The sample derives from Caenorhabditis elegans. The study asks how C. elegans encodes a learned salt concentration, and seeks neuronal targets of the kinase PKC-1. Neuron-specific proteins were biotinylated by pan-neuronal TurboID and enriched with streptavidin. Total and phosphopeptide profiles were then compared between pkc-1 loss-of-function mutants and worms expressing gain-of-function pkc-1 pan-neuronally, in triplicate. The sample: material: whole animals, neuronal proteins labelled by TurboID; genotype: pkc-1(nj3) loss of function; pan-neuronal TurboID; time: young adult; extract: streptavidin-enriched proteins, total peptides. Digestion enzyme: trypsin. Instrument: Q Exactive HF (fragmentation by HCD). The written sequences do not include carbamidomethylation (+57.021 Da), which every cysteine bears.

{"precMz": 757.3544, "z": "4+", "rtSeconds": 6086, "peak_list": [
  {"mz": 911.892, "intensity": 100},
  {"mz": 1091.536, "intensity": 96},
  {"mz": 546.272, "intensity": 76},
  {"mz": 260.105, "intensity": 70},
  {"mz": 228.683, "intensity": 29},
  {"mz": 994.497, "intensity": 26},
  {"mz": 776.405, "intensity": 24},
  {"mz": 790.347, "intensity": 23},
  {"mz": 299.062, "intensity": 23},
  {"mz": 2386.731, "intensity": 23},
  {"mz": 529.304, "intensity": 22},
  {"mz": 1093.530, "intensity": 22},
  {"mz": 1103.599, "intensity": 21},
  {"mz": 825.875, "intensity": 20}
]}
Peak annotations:
y7+: 776.405
y10+: 1091.536
y10++: 546.272
b2+: 260.105
b14++: 790.347
b15++: 825.875
b17++: 911.892
Likeliest peptide: VCVFGDQHHLDEAAAGDIPSMSADDLKK, probability 0.90
Modified residues: only the fixed ones | Formula: C128H200N36O45S2 | Calculated mass: 3025.3910 Da | Error: -0.8 ppm | Matched intensity: 71% | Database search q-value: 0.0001 | Precursor neutral mass: 3025.388 Da | Stretches of unproven order: V1-C2, V3-A14, G16-D17, P19-M21, S22-K28